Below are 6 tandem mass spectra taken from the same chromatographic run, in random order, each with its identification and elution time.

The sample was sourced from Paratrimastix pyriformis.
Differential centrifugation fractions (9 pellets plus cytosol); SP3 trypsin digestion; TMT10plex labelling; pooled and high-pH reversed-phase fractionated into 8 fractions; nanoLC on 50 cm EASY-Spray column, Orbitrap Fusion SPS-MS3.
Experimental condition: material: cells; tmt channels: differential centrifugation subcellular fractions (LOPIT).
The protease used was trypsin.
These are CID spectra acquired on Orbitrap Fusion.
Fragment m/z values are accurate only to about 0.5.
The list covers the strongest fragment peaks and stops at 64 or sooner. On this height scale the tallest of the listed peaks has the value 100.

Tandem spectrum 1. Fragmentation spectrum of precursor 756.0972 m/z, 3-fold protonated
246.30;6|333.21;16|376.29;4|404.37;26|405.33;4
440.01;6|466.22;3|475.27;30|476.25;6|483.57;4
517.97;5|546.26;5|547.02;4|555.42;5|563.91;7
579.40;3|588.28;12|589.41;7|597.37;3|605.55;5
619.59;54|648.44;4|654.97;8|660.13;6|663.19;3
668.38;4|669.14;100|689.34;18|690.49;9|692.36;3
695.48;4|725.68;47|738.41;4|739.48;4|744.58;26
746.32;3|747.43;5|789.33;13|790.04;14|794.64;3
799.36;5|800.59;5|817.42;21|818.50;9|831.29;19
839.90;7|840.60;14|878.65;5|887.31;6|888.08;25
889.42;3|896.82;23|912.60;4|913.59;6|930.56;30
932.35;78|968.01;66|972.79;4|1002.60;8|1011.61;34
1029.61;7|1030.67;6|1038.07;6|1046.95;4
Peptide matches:
- [TMT6plex]-VHLLDASSGQVLQTIAASAR: 0.99
Fragment ions:
246.30 → y2
333.21 → y3
475.27 → y5
588.28 → y6
689.34 → y7
817.42 → y8
930.56 → y9
1029.61 → y10
466.22 → b2
878.65 → b6
619.59 → b10^2+
669.14 → b11^2+
725.68 → b12^2+
789.33 → b13^2+
896.82 → b15^2+
932.35 → b16^2+
968.01 → b17^2+
912.60 → y9-H2O
404.37 → b5^2+ or y4
831.29 → b14-H2O^2+ or b14-NH3^2+
476.25 → y5 iso1
690.49 → y7 iso1
818.50 → y8 iso1
tR = 123.0 min

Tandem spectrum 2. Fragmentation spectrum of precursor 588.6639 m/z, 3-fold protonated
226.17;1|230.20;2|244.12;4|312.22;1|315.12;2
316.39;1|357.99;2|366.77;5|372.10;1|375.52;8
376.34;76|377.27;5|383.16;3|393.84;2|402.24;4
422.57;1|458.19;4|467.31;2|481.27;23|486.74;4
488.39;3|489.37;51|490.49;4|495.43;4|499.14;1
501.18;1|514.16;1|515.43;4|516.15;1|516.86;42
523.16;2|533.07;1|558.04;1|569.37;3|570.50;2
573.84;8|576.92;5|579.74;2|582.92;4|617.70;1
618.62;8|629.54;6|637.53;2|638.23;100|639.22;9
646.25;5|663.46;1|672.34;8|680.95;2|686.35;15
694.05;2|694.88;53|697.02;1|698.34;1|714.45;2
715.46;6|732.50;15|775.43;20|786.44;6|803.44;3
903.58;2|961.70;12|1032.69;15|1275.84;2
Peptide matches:
- [TMT6plex]-ATIMEWANEIK[TMT6plex]: 0.99
Fragment ions:
376.34 → y1
489.37 → y2
618.62 → y3
732.50 → y4
366.77 → y4^2+
803.44 → y5
495.43 → y6^2+
515.43 → b3
775.43 → b5
961.70 → b6
481.27 → b6^2+
1032.69 → b7
516.86 → b7^2+
573.84 → b8^2+
638.23 → b9^2+
694.88 → b10^2+
715.46 → y4-NH3
686.35 → b10-H2O^2+ or b10-NH3^2+
582.92 → p-H2O^3+
377.27 → y1 iso1
490.49 → y2 iso1
tR = 130.9 min

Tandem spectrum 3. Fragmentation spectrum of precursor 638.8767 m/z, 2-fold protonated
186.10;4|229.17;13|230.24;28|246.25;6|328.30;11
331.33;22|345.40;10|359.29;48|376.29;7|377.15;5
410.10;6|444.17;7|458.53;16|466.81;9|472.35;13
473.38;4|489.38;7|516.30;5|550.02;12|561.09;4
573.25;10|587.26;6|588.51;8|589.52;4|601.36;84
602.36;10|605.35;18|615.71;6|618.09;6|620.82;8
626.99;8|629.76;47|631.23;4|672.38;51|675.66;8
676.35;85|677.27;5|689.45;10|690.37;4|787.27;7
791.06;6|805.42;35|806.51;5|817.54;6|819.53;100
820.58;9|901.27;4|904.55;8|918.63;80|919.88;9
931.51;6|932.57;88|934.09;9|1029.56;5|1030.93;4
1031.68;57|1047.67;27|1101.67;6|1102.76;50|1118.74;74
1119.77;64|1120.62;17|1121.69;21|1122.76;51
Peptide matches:
- [TMT6plex]-ELEAFIVAR: 0.99
Fragment ions:
246.25 → y2
345.40 → y3
458.53 → y4
605.35 → y5
676.35 → y6
805.42 → y7
918.63 → y8
359.29 → b1
472.35 → b2
601.36 → b3
672.38 → b4
819.53 → b5
932.57 → b6
1031.68 → b7
1102.76 → b8
229.17 → y2-NH3
328.30 → y3-NH3
331.33 → a1
573.25 → a3
904.55 → a6
629.76 → p-H2O^2+
473.38 → b2 iso1
602.36 → b3 iso1
677.27 → y6 iso1
806.51 → y7 iso1
820.58 → b5 iso1
tR = 110.8 min

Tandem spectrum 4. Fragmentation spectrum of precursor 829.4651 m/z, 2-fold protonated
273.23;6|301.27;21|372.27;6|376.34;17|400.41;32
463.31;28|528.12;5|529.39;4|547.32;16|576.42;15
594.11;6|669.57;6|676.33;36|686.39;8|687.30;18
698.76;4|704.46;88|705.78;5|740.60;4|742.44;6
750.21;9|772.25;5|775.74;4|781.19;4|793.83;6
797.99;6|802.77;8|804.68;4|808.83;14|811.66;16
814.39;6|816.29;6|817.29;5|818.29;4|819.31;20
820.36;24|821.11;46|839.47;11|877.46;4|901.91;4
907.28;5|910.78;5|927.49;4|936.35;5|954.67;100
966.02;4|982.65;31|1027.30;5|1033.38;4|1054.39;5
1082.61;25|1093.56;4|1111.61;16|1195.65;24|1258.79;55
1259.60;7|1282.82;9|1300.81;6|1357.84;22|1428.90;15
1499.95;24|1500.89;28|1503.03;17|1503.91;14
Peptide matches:
- [TMT6plex]-AVFEYDQISK[TMT6plex]: 0.99
Fragment ions:
376.34 → y1
463.31 → y2
576.42 → y3
704.46 → y4
982.65 → y6
1111.61 → y7
1258.79 → y8
1357.84 → y9
301.27 → b1
400.41 → b2
547.32 → b3
676.33 → b4
839.47 → b5
954.67 → b6
1082.61 → b7
1195.65 → b8
1282.82 → b9
686.39 → y4-H2O
1093.56 → y7-H2O
529.39 → b3-H2O
273.23 → a1
372.27 → a2
820.36 → p-H2O^2+
1259.60 → y8 iso1
tR = 103.1 min

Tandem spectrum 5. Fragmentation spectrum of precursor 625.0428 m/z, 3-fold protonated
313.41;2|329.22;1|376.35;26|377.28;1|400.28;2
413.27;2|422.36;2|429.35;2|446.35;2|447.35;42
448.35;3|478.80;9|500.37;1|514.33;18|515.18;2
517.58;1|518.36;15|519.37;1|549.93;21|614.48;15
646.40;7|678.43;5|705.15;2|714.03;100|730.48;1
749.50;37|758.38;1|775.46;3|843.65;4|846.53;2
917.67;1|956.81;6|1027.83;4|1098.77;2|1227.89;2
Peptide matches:
- [TMT6plex]-AGSALTLIAAEQAAK[TMT6plex]: 0.99
Fragment ions:
376.35 → y1
447.35 → y2
518.36 → y3
646.40 → y4
775.46 → y5
846.53 → y6
917.67 → y7
730.48 → b6
843.65 → b7
956.81 → b8
478.80 → b8^2+
1027.83 → b9
514.33 → b9^2+
1098.77 → b10
549.93 → b10^2+
614.48 → b11^2+
678.43 → b12^2+
714.03 → b13^2+
749.50 → b14^2+
429.35 → y2-H2O
413.27 → b7-H2O^2+
377.28 → y1 iso1
448.35 → y2 iso1
519.37 → y3 iso1
tR = 114.9 min

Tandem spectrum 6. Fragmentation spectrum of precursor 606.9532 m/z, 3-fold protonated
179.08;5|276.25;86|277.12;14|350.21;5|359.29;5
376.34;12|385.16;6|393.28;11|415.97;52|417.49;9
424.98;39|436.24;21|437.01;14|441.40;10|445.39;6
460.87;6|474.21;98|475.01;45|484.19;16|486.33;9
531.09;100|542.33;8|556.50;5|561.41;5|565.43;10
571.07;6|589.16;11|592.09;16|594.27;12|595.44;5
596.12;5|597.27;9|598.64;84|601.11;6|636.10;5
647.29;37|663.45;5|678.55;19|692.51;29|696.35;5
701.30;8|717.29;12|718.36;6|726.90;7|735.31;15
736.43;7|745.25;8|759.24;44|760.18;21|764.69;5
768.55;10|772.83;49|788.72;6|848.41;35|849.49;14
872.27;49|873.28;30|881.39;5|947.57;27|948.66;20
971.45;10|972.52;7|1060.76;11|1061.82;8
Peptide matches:
- [TMT6plex]-YPGTSLVIC[Carbamidomethyl]YC[Carbamidomethyl]PC[Carbamidomethyl]: 0.99
Fragment ions:
179.08 → y1
276.25 → y2
436.24 → y3
759.24 → y5
872.27 → y6
971.45 → y7
393.28 → b1
735.31 → b5
848.41 → b6
424.98 → b6^2+
947.57 → b7
474.21 → b7^2+
1060.76 → b8
531.09 → b8^2+
692.51 → b10^2+
772.83 → b11^2+
717.29 → b5-H2O
415.97 → b6-H2O^2+
601.11 → p-H2O^3+
718.36 → b5-H2O iso1
736.43 → b5 iso1
760.18 → y5 iso1
849.49 → b6 iso1
873.28 → y6 iso1
948.66 → b7 iso1
972.52 → y7 iso1
1061.82 → b8 iso1
tR = 136.1 min